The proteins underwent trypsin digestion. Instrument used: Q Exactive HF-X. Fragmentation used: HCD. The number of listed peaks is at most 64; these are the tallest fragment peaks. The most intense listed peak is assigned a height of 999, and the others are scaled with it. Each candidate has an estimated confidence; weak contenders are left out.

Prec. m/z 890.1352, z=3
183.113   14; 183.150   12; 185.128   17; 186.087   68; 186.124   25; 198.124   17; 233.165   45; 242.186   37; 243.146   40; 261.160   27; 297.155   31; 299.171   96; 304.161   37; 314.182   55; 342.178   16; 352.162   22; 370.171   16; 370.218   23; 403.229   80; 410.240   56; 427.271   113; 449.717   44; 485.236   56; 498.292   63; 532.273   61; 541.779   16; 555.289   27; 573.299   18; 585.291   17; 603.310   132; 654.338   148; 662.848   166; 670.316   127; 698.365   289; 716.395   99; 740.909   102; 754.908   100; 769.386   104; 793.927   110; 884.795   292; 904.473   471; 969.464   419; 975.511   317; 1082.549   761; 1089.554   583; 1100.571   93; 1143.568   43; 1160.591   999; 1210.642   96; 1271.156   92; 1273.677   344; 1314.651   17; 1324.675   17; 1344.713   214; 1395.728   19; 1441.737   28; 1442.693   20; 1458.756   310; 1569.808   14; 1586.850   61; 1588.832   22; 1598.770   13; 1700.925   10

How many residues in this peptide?
27 residues in total.

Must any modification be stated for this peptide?
No, none.

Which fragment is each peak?
* 1160.591 = y11
* 1082.549 = b12
* 1089.554 = y10
* 904.473 = y8
* 969.464 = b11
* 1273.677 = y12
* 975.511 = y9
* 1458.756 = y14
* 698.365 = b15++
* 1344.713 = y13
* 662.848 = b14++
* 654.338 = b14-NH3++
* 603.310 = y5
* 670.316 = b8
* 793.927 = y15++
* 769.386 = b9
* 754.908 = b16++
* 716.395 = y6
* 299.171 = internal NAI
* 1210.642 = b13
* 403.229 = y3
* 186.087 = internal NA
* 1586.850 = y15
* 532.273 = y4
* 485.236 = b11++
* 314.182 = internal KNA
* 449.717 = b10++
* 1143.568 = y11-NH3
* 243.146 = b3
* 242.186 = internal IK
* 304.161 = y2
* 1441.737 = y14-NH3
* 555.289 = b7
* 186.124 = b2
* 1395.728 = b15
* 1324.675 = b14
* 185.128 = internal AI
* 541.779 = b12++

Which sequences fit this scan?
1. KGGPSAGDVEAIKNAIANASTLAEVER (prob. 0.99)